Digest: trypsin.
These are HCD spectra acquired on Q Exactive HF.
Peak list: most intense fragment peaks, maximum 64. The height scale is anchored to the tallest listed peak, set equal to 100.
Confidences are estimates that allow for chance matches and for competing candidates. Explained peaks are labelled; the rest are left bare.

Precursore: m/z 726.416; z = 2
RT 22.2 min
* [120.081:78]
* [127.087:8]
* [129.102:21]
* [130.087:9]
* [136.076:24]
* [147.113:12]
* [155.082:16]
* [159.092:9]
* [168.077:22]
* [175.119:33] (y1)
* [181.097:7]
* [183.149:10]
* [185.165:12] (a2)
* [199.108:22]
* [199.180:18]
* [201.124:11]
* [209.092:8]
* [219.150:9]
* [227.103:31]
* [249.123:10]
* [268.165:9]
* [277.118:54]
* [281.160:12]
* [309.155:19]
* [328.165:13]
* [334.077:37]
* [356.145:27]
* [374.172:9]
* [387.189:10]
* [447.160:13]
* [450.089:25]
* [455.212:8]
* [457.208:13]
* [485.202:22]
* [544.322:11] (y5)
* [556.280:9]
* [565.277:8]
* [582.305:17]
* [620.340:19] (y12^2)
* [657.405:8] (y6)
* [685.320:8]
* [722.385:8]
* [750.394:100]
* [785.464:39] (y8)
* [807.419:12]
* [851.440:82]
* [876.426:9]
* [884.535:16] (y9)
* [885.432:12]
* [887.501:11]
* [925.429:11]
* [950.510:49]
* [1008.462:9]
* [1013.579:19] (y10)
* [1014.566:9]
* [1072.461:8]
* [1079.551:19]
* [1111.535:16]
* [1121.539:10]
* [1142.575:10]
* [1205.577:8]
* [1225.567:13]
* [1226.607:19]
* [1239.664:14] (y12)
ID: LVPEEVGAIAQAVR
Confidence: good
Other possibilities: none found
Modified residues: none
Elemental formula: C64H110N18O20
Calculated mass: 1450.8144 Da
Backbone bonds with an ion: 7 of 13
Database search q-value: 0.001
Measured neutral mass: 1450.817 Da